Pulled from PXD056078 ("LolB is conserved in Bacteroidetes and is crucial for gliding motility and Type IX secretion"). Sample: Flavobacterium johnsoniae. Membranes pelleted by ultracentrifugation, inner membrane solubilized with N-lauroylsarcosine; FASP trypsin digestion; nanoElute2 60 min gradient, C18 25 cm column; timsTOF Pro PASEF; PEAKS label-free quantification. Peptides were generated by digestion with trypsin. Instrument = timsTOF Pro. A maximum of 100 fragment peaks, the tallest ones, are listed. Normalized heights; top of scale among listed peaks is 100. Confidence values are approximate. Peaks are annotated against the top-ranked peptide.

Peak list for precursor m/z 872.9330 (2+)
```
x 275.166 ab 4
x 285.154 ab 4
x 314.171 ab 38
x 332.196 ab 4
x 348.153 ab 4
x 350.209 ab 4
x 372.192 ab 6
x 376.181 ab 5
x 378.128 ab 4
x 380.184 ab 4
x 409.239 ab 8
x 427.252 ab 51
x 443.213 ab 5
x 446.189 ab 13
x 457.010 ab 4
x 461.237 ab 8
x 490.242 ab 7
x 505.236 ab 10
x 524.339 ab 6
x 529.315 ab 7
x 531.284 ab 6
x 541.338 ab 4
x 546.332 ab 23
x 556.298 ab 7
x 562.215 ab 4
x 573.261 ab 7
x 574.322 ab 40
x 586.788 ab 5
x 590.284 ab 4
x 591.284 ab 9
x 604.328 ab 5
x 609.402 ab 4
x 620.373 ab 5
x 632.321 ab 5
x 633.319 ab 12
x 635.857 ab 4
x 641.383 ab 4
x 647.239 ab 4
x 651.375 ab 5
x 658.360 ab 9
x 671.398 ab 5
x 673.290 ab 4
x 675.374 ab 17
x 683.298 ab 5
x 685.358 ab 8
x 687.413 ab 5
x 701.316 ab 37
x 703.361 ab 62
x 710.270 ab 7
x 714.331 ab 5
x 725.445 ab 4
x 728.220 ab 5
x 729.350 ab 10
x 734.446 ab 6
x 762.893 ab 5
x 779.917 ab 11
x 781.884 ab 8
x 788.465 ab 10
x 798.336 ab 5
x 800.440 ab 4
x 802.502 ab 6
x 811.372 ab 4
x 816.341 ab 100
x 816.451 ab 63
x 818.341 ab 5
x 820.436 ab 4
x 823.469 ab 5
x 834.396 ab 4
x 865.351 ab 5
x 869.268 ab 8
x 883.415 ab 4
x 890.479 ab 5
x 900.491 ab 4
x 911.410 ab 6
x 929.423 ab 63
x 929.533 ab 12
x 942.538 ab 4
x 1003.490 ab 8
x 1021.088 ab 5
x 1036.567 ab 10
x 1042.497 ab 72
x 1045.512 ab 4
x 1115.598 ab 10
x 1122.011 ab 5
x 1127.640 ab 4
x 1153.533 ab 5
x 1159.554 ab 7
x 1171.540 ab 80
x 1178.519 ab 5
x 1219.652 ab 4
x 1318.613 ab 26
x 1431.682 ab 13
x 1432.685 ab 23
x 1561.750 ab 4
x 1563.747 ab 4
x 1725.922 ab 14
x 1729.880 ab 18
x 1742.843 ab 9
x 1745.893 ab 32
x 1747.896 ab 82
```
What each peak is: y3 +AGK = 275.166, y7 = 701.316, y8 +D = 816.341, y9 +I = 929.423, y10 +L = 1042.497, y11 +E = 1171.540, y12 +F = 1318.613, y13 +L = 1431.682, b3 +ALE = 314.171, b4 +L = 427.252, b5 +F = 574.322, b6 +E = 703.361, b7 +L = 816.451, b8 +I = 929.533, y7-H2O = 683.298, y8-H2O = 798.336, y9-H2O = 911.410, y11-H2O = 1153.533, b4-H2O = 409.239, b6-H2O = 685.358, a6 = 675.374
Assignment: ALELFELIDEN(-17.03)EAAGK 0.70